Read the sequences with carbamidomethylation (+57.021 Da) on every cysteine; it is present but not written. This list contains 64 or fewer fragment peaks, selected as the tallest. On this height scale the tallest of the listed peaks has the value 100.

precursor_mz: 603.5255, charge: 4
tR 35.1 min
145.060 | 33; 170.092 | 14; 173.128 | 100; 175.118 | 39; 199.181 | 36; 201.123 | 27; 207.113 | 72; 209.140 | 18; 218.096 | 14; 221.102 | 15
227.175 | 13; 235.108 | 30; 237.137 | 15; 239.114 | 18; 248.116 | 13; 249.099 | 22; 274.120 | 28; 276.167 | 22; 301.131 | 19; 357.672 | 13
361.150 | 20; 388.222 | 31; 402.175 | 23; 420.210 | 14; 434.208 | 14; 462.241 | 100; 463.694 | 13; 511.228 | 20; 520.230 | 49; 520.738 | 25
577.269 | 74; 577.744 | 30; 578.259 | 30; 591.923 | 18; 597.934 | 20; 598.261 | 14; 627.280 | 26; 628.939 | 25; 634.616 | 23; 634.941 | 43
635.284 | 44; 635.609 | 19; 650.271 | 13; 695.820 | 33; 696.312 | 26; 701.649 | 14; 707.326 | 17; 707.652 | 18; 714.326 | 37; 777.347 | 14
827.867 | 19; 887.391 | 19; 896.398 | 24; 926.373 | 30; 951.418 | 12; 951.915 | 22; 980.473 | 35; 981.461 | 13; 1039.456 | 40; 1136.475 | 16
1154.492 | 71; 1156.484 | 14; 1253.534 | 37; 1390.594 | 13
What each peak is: {"175.118": "y1 +R", "276.167": "y2 +T", "462.241": "y3 +W", "577.269": "y4 +D", "714.326": "y5 +H", "357.672": "y5^2", "926.373": "y7 +N(-nh3)D", "463.694": "y7^2", "1039.456": "y8 +I", "520.230": "y8^2", "1154.492": "y9 +D", "577.744": "y9^2", "1253.534": "y10 +V", "627.280": "y10^2", "1390.594": "y11 +H", "695.820": "y11^2", "777.347": "y12^2 +Y", "827.867": "y13^2 +T", "896.398": "y14^2 +H", "597.934": "y14^3", "707.326": "y17^3 +SIQ", "145.060": "b2 +GS", "696.312": "y5-18", "511.228": "y8-18^2", "1136.475": "y9-18", "887.391": "y14-18^2", "951.418": "y15-18^2", "951.915": "y15-17^2", "274.120": "b3-18", "361.150": "b4-18", "173.128": "internal SI-28", "201.123": "internal SI", "207.113": "internal SF-28", "221.102": "internal HT-18", "235.108": "internal SF", "239.114": "internal HT", "301.131": "internal YH", "402.175": "internal HTY"}
First choice: GSFSIQHTYHVDIN(-nh3)DHDWTR
Probability: 75%
Observed mass: 2410.073 Da

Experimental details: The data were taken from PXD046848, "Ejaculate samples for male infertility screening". Sample species: Homo sapiens. Experimental condition: material: seminal plasma; clinical group: healthy normozoospermic fertile. Peptides were generated by digestion with trypsin. Instrument of acquisition: Q Exactive HF.